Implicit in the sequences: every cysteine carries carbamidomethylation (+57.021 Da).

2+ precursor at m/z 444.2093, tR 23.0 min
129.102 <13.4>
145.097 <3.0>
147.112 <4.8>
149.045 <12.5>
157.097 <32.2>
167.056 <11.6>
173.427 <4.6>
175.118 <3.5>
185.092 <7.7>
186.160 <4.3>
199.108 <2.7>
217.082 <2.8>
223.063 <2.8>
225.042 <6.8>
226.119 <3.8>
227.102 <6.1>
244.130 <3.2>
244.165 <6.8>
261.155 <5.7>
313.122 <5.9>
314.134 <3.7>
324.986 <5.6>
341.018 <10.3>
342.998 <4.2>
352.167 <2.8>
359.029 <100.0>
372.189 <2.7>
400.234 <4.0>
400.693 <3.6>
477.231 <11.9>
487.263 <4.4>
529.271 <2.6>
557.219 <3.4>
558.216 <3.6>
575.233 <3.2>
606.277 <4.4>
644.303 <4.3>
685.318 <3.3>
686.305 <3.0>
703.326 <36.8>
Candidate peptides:
1. SPPESENK, near certain, 99%
Modified residues: none
Formula: C36H58N10O16
Monoisotopic mass: 886.4032 Da
Error: +0.9 ppm
Explained intensity: 39%
Bond coverage: 6 of 7
Protein: Squalene monooxygenase (SQLE, Q14534)
Position in protein: 83-90
Order not fixed by the main ion series: S5-E6
Peak assignments: 147.112 is y1 +K, 261.155 is y2 +N, 477.231 is y4 +SE, 606.277 is y5 +E, 703.326 is y6 +P, 352.167 is y6 2+, 400.693 is y7 2+ +P, 185.092 is b2 +SP, 129.102 is y1-H2O, 244.130 is y2-NH3, 372.189 is y3-H2O, 685.318 is y6-H2O, 686.305 is y6-NH3, 157.097 is a2, 314.134 is int PES, 557.219 is int PESEN

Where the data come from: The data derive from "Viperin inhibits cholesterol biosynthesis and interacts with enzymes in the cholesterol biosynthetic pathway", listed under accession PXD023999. The analysed material came from Homo sapiens. Recorded for this sample: strain: HEK293T; material: cells; genotype: 3x-FLAG-viperin overexpression; treatment: anti-FLAG pull-down; extract: anti-FLAG immunoprecipitation. The protease used was trypsin. These are HCD spectra acquired on Orbitrap Fusion.